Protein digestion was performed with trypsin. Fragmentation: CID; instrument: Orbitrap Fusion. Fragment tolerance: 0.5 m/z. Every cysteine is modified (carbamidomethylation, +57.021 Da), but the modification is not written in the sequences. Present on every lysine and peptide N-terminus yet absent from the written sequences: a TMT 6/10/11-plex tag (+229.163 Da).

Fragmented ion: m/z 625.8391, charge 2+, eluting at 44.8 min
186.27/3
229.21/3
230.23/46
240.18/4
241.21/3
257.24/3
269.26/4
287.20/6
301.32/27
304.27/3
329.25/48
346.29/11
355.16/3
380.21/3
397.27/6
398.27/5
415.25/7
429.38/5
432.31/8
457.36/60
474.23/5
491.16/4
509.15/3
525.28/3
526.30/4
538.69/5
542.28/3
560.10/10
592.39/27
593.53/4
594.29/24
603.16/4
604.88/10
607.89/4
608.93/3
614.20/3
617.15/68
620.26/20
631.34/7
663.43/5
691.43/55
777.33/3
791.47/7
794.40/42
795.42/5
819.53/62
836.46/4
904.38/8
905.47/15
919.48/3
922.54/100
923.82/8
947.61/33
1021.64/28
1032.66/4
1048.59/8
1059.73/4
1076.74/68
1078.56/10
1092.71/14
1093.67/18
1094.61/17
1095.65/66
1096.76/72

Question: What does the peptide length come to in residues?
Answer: 8 amino acid residues.

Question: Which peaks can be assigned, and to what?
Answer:
* 287.20 = y2-NH3
* 301.32 = a1
* 304.27 = y2
* 329.25 = b1
* 415.25 = y3-NH3
* 429.38 = a2
* 432.31 = y3
* 457.36 = b2
* 542.28 = y4-H2O
* 592.39 = a3
* 617.15 = parent-H2O++
* 620.26 = b3
* 631.34 = y5
* 663.43 = a4
* 691.43 = b4
* 777.33 = y6-NH3
* 791.47 = a5
* 794.40 = y6
* 795.42 = y6 iso1
* 819.53 = b5
* 904.38 = y7-H2O
* 905.47 = y7-NH3
* 922.54 = y7
* 947.61 = b6
* 1048.59 = a7
* 1076.74 = b7

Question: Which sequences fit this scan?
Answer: VQYAQQER
Conf.: 99%
Could also be: n/a